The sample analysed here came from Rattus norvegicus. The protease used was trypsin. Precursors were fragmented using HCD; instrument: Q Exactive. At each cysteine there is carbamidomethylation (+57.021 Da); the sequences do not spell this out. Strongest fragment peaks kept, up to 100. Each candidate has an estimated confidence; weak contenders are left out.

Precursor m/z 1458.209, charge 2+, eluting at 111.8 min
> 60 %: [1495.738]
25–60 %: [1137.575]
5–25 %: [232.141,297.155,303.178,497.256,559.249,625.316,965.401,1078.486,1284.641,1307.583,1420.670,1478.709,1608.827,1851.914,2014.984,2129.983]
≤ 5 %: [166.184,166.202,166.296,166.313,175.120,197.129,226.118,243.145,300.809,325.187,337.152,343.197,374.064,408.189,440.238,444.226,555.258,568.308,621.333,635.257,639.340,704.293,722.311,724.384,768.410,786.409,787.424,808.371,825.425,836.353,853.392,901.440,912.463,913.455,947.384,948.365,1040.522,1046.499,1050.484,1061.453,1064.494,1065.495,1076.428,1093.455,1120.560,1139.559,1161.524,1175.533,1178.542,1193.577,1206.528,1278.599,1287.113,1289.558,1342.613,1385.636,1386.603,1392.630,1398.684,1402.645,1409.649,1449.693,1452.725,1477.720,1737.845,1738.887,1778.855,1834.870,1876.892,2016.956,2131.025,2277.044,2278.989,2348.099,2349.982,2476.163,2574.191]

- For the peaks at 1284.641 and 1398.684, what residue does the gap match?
  The gap is 114.043, which matches asparagine (N), residue mass 114.043.

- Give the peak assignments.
  175.120 y1 +R
232.141 y2 +G
303.178 y3 +A
440.238 y4 +H
497.256 y5 +G
625.316 y6 +Q
724.384 y7 +V
825.425 y8 +T
912.463 y9 +S
1040.522 y10 +Q
1137.575 y11 +P
1284.641 y12 +F
1398.684 y13 +N
1495.738 y14 +P
1608.827 y15 +I
1737.845 y16 +E
1851.914 y17 +N
2014.984 y18 +Y
2129.983 y19 +D
1065.495 y19^2
2277.044 y20 +F
2348.099 y21 +A
1287.113 y23^2 +PQ
343.197 b3 +LTQ
568.308 b5 +PQ
639.340 b6 +A
786.409 b7 +F
901.440 b8 +D
1064.494 b9 +Y
1178.542 b10 +N
1307.583 b11 +E
1420.670 b12 +I
1778.855 b15 +PNF
2476.163 b22
1120.560 y11-NH3
1477.720 y14-H2O
1478.709 y14-NH3
1834.870 y17-NH3
1278.599 y23-NH3^2
1342.613 y24-NH3^2
197.129 b2-H2O
325.187 b3-H2O
621.333 b6-H2O
768.410 b7-H2O
1046.499 b9-H2O
1161.524 b10-NH3
1289.558 b11-H2O
1402.645 b12-H2O
1449.693 precursor-NH3^2
226.118 int(QP)
297.155 int(PQA)
444.226 int(PQAF)
559.249 int(PQAFD)
722.311 int(PQAFDY)

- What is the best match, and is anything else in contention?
  LTQPQAFDYNEIPNFPQSTVQGHAGR
Confidence: 99%

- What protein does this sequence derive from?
  Purine nucleoside phosphorylase (Pnp, P85973), residues 42 to 67.